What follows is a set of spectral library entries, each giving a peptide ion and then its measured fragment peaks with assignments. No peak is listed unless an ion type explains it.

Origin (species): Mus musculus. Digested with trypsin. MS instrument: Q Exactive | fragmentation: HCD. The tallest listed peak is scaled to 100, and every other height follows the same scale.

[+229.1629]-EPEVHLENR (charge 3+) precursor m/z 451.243
102.055	6.9 imm(E)
110.072	100.0 imm(H)
112.087	5.9 imm(R-NH3)
158.092	9.1 y1-NH3
175.119	33.2 y1
209.140	3.3 internal VH-CO
223.155	6.3 internal HL-CO
227.102	6.7 internal PE
230.170	38.6 whole tag
237.134	9.0 internal VH
243.134	3.5 internal LE
251.150	7.1 internal HL
272.135	14.3 y2-NH3
289.162	33.1 y2
331.217	11.9 a1
334.677	16.4 y5^2
359.212	49.3 b1
400.194	3.5 y3-H2O
401.178	3.5 y3-NH3
411.221	4.3 b5^2
418.204	11.3 y3
456.266	8.6 b2
514.262	3.5 y4-NH3
531.288	34.5 y4
557.314	16.0 a3
585.308	54.7 b3
656.383	9.1 a4
668.348	11.2 y5
684.376	20.1 b4
Probability: 0.99

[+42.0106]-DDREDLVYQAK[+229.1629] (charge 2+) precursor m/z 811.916
136.076	17.7 imm(Y)
230.170	100.0 whole tag
376.275	50.9 y1
401.179	18.5 a3
429.176	6.0 b3
447.313	30.9 y2
516.205	27.1 internal DRED
541.187	6.5 b4-NH3
575.373	9.8 y3
673.243	23.7 b5
675.882	27.8 y9^2
733.395	54.5 y10^2
738.434	30.9 y4
837.499	14.3 y5
950.587	17.6 y6
Probability: 0.99

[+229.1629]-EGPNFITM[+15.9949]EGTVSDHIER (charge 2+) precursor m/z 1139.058
110.072	26.2 imm(H)
158.093	3.0 y1-NH3
175.119	35.0 y1
212.103	3.0 internal PN
223.156	11.4 internal HI-CO
230.171	59.9 whole tag
251.151	16.4 internal HI
253.092	1.9 internal DH
331.218	26.3 a1
359.172	3.2 internal PNF
359.213	44.3 b1
388.240	2.3 a2
416.192	2.0 internal GPNF
416.235	12.6 b2
417.245	7.8 y3
537.278	7.9 y4-NH3
554.305	100.0 y4
599.335	4.1 a4
627.332	20.1 b4
669.330	2.1 y5
746.404	31.1 a5
774.400	23.9 b5
855.435	3.1 y7
859.487	9.6 a6
887.485	9.7 b6
888.485	10.4 b6+i
988.528	3.5 b7
1013.500	7.2 y9
1014.501	7.4 y9+i
1107.058	10.5 prec-CH4SO^2
1107.560	25.0 prec-CH4SO^2+i
1326.628	8.6 y12-CH4SO
1659.808	2.6 b14-CH4SO
1660.811	4.1 b14-CH4SO+i
Probability: 0.99

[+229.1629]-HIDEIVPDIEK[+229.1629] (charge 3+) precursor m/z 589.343
102.055	7.5 imm(E)
110.072	8.9 imm(H)
185.092	33.9 internal PD-CO
197.129	7.3 internal VP
201.124	5.4 internal ID-CO
213.087	98.4 internal PD
215.139	3.2 internal EI-CO
229.119	4.1 internal ID
230.170	59.9 whole tag
243.134	3.9 internal EI
245.077	7.3 internal DE
298.174	64.2 b3^2
312.156	3.5 internal VPD
326.171	11.5 internal PDI
339.235	7.2 a1
353.690	3.8 b4-H2O^2
358.162	3.2 internal IDE
359.249	2.3 y1-NH3
362.695	70.8 b4^2
367.229	49.0 b1
376.276	84.8 y1
415.745	19.4 y5^2
419.238	9.6 b5^2
452.319	3.7 a2
455.213	3.4 internal PDIE
480.313	20.8 b2
487.308	13.7 y2-H2O
505.319	76.0 y2
595.340	61.5 b3
618.403	72.4 y3
696.388	13.7 a4
724.383	100.0 b4
733.430	38.8 y4
809.470	11.9 a5
830.483	40.3 y5
837.467	34.3 b5
908.541	3.0 a6
936.536	6.3 b6
Probability: 0.99